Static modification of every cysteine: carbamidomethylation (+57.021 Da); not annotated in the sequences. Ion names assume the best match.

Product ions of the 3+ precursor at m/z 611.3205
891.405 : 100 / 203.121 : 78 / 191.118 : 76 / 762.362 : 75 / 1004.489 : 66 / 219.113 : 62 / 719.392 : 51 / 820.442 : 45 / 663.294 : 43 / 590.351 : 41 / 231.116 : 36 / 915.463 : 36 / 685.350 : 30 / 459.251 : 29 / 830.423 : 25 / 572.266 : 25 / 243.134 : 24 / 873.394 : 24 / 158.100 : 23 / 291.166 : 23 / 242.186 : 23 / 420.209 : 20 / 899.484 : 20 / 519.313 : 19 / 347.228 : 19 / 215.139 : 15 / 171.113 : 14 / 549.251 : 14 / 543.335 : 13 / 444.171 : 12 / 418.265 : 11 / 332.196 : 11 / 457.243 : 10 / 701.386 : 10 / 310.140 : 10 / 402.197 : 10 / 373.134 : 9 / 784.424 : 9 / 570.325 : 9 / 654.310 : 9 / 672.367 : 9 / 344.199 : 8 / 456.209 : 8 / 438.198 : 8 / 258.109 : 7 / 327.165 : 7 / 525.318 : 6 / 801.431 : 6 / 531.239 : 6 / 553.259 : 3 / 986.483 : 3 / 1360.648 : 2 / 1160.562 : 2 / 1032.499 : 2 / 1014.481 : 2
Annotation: 347.228 y3 +TVK; 418.265 y4 +A; 519.313 y5 +T; 590.351 y6 +A; 719.392 y7 +E; 820.442 y8 +T; 459.251 y9++ +P; 1360.648 y14; 801.431 y16++ +LK; 231.116 b2 +MV; 344.199 b3 +L; 543.335 b5 +KA; 672.367 b6 +E; 915.463 b9 +GAD; 701.386 y7-H2O; 899.484 y9-H2O; 525.318 b5-H2O; 203.121 a2; 258.109 internal AEG; 373.134 internal EGAD
First choice: MVLKAEGADPTEATATVK
Confidence in the match: 99%
Mass error: -0.0 ppm; Backbone bonds with an ion: 12 of 17; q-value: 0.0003; Neutral mass: 1830.940 Da
Another precursor seems to contribute: AFIEVNEEGSK, 2+, precursor 611.80. Ions: 219.113 b2; 291.166 y3; 332.196 b3; 420.209 y4; 549.251 y5; 663.294 y6; 762.362 y7; 891.405 y8; 1004.489 y9

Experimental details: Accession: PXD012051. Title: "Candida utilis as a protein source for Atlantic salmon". Sample species: Salmo salar. Sample conditions: material: blood plasma. Protease for the digest: trypsin. The peptides were measured on Q Exactive.